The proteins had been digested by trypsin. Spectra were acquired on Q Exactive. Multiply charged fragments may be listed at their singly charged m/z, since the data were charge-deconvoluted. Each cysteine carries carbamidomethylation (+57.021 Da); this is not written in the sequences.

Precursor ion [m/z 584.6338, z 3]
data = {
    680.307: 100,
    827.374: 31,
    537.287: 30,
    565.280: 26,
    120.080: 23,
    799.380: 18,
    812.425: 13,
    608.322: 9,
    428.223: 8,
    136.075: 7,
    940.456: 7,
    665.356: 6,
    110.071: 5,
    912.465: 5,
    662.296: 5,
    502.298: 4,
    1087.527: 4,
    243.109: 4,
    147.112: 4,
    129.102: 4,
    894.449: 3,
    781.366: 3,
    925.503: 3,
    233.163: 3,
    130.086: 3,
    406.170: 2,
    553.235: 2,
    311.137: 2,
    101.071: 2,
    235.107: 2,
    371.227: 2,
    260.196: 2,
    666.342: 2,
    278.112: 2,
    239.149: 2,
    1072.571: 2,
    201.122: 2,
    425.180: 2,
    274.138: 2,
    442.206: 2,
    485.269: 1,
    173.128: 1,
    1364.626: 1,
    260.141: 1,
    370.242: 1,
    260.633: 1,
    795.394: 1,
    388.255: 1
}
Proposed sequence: VRGDHDFIFYNQLK (prob. 99%)
PTMs: none
Formula: C81H118N22O22
Calculated mass: 1750.8791 Da
Precursor mass error: +0.3 ppm
Explained intensity: 92%
Precursor neutral mass: 1750.880 Da
Stretches of unproven order: V1-D4
Peak annotations:
- immonium Q, 101.071
- immonium H, 110.071
- b(2)-NH3++, 120.080
- y(1)-H2O, 129.102
- y(1)-NH3, 130.086
- immonium Y, 136.075
- y(1), 147.112
- b(2)-NH3, 239.149
- NQ internal, 243.109
- y(2), 260.196
- b(5)-H2O++, 274.138
- YN internal, 278.112
- FY internal, 311.137
- y(3)-H2O, 370.242
- y(3)-NH3, 371.227
- y(3), 388.255
- YNQ internal, 406.170
- FYN internal, 425.180
- b(4), 428.223
- y(4)-NH3, 485.269
- y(4), 502.298
- a(5), 537.287
- FYNQ internal, 553.235
- b(5), 565.280
- b(6)-H2O, 662.296
- y(5), 665.356
- b(6), 680.307
- y(6)-NH3, 795.394
- a(7), 799.380
- y(6), 812.425
- b(7), 827.374
- a(8), 912.465
- y(7), 925.503
- b(8), 940.456
- y(8), 1072.571
- b(9), 1087.527
- b(11), 1364.626